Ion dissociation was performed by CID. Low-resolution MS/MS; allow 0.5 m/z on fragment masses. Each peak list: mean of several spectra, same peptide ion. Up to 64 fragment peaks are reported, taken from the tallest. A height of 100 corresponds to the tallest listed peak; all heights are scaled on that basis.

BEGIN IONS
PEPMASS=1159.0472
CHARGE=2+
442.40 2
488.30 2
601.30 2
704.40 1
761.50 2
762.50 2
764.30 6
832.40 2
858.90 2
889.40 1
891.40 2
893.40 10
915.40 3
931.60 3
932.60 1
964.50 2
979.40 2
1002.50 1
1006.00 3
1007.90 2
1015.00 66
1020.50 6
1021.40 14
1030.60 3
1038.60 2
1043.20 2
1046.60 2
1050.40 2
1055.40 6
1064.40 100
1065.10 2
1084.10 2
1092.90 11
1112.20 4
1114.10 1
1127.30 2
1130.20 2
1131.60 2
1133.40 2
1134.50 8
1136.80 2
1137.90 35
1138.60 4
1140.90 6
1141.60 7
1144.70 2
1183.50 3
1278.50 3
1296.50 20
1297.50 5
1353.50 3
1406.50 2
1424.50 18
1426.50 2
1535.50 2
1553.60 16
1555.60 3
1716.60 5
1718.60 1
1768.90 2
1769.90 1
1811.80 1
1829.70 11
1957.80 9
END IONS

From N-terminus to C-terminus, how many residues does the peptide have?
Residues: 21.

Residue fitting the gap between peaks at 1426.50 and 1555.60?
The difference is 129.10, which corresponds to glutamate (E), residue mass 129.04.

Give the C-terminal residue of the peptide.
Asparagine, N.

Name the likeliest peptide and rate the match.
LPEGTTYEEYLGAEYLQAVGN
Assignment confidence: 99%

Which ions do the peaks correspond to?
488.30 [y5+]; 601.30 [y6+]; 764.30 [y7+]; 891.40 [b8+]; 893.40 [y8+]; 964.50 [y9+]; 1020.50 [b9+]; 1021.40 [y10+]; 1134.50 [y11+]; 1183.50 [b10+]; 1278.50 [b11-H2O+]; 1296.50 [b11+]; 1353.50 [b12+]; 1406.50 [b13-H2O+]; 1424.50 [b13+]; 1426.50 [y13+]; 1553.60 [b14+]; 1555.60 [y14+]; 1716.60 [b15+]; 1829.70 [b16+]; 1957.80 [b17+]

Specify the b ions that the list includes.
b8, b9, b10, b11, b12, b13, b14, b15, b16 and b17.